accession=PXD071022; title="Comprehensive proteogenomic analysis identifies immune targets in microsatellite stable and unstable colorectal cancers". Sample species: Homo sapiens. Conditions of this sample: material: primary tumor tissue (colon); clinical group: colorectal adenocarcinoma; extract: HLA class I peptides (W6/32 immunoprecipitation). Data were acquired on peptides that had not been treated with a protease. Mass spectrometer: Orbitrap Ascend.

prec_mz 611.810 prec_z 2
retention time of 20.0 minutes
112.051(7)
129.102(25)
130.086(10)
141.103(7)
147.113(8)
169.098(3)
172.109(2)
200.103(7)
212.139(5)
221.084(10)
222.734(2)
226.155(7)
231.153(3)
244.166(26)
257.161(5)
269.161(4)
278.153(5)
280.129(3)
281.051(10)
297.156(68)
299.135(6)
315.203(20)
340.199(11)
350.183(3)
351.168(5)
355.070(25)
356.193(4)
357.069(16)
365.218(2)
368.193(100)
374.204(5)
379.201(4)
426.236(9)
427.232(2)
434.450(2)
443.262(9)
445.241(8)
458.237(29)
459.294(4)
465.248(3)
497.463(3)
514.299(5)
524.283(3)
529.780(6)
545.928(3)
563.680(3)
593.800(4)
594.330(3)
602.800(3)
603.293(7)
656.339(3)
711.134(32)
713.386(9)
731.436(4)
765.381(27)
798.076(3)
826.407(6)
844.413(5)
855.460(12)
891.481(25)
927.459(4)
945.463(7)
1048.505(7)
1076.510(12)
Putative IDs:
* RVSDPTTSTMK, 0.99
PTMs: none
Calculated mass: 1221.6023 Da
Explained intensity: 24%
Bond coverage: 5 of 10
From protein: Collagen alpha-1(XII) chain (COL12A1, Q99715)
Location: 821-831
Organism: Homo sapiens
Residues the ladder does not order: R1-D4, P5-T6, T7-S8
Ion assignments:
| m/z | ion |
|---|---|
| 129.102 | y1-H2O |
| 130.086 | y1-NH3 |
| 147.113 | y1 |
| 278.153 | y2 |
| 379.201 | y3 |
| 458.237 | b4 |
| 602.800 | precursor-H2O^2 |
| 603.293 | precursor-NH3^2 |
| 656.339 | b6 |
| 765.381 | y7 |
| 826.407 | b8-H2O |
| 844.413 | b8 |
| 927.459 | b9-H2O |
| 945.463 | b9 |
| 1048.505 | y10-H2O |
| 1076.510 | b10 |